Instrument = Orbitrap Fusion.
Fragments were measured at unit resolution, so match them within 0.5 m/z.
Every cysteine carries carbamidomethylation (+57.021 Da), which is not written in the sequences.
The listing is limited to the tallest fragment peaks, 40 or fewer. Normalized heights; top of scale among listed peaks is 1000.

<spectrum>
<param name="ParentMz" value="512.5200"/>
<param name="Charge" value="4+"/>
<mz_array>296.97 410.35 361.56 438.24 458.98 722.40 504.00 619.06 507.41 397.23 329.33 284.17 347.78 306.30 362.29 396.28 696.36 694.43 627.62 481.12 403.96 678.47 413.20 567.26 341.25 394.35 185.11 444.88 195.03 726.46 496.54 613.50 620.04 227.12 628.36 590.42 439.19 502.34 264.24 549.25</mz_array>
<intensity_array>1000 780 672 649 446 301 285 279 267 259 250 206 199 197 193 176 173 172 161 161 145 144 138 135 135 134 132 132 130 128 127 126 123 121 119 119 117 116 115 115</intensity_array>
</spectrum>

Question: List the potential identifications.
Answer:
1. R(+10.01)K(+8.01)GPQHPPPPSGPEEPGEK(+8.01) (prob. 99%)

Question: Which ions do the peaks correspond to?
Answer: 284.17: y2, 341.25: y3, 361.56: b6^2, 397.23: y7^2, 410.35: b7^2, 438.24: y4, 439.19: y4+i, 458.98: b8^2, 507.41: b9^2, 549.25: y5-18, 567.26: y5, 694.43: a6, 696.36: y6, 722.40: b6

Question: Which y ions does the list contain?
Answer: y2, y3, y4, y5, y6 and y7.

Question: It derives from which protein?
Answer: Protein diaphanous homolog 3 (DIAPH3, Q9NSV4), residues 38 to 56.